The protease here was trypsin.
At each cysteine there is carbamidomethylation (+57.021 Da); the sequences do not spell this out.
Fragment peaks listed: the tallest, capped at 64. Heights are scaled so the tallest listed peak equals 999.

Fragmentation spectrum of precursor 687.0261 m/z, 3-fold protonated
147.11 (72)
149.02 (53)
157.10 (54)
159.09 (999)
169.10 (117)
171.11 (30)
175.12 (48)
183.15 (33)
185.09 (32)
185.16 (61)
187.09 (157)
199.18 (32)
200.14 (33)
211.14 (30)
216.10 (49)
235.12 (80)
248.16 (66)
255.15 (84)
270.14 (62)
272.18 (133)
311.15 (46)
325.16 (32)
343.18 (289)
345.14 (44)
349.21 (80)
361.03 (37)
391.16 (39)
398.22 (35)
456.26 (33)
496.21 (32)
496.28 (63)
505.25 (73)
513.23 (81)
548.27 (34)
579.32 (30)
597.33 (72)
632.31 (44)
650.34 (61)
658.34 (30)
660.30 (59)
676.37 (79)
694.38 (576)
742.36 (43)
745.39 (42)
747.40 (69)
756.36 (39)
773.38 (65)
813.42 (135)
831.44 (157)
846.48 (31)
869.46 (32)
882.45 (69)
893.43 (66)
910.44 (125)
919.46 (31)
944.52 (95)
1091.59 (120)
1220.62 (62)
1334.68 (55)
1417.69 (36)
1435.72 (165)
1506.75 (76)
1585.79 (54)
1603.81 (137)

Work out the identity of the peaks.
y1+ +K = 147.11, y2+ +T = 248.16, y3+ +T = 349.21, y4+ +F = 496.28, y5+ +T = 597.33, y6+ +P = 694.38, y7+ +H = 831.44, y8+ +L = 944.52, y9+ +F = 1091.59, y10+ +E = 1220.62, y11+ +N = 1334.68, y12+ +T = 1435.72, y13+ +A = 1506.75, y14+ +P = 1603.81, b2+ +GV = 157.10, b3+ +W = 343.18, b4+ +L = 456.26, y5-H2O+ = 579.32, y6-H2O+ = 676.37, y7-H2O+ = 813.42, y14-H2O+ = 1585.79, b3-H2O+ = 325.16, int(PA) = 169.10, int(LP-CO) = 183.15, int(LP) = 211.14, int(TN) = 216.10, int(HP) = 235.12, int(PAT) = 270.14, int(TNE) = 345.14, int(NEF) = 391.16, int(FLH) = 398.22, int(PATNE) = 513.23, int(PTFTT) = 548.27, int(PATNEF) = 660.30, imm. W = 159.09

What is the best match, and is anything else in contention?
GVWLPATNEFLHPTFTTK
Probability correct: 99%
Other possibilities: none

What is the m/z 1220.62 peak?
m/z 1220.62 is y10+: the last 10 residues (EFLHPTFTTK), charge 1+.

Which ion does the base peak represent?
The peak at m/z 159.09 comes from imm. W, that is, the immonium ion of tryptophan.

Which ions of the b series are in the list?
b2, b3 and b4.